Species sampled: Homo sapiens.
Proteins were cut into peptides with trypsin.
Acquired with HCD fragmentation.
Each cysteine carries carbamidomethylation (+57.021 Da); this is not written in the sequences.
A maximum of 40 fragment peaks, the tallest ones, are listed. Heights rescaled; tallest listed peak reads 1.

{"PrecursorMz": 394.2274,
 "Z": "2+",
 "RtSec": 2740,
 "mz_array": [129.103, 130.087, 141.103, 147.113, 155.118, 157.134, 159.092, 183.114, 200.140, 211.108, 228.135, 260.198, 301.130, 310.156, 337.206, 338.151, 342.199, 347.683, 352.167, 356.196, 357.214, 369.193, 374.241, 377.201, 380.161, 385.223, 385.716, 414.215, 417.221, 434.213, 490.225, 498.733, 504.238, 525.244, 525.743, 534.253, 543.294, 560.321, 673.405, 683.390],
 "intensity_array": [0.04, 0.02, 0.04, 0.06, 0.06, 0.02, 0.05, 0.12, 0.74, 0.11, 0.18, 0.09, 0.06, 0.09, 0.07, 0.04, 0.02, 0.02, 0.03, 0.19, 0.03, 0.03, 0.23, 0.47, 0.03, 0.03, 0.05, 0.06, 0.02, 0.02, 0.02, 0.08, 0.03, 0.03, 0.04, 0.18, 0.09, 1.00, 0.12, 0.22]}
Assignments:
147.113 → y1
260.198 → y2
374.241 → y3
560.321 → y4
673.405 → y5
337.206 → y5(2+)
228.135 → b2
414.215 → b3
129.103 → y1-H2O
130.087 → y1-NH3
357.214 → y3-NH3
543.294 → y4-NH3
211.108 → b2-NH3
200.140 → a2
385.223 → prec-H2O(2+)
385.716 → prec-NH3(2+)
301.130 → internal WN
159.092 → immonium W
Interpretation: NLWNLK [near certain]
Mods: none
Chemical formula: C37H58N10O9
Share of listed intensity explained: 63%
Protein match: Signal transducer and activator of transcription 5A (STAT5A, P42229)
Residues: 639-644
Taxon: Homo sapiens
Precursor neutral mass: 786.440 Da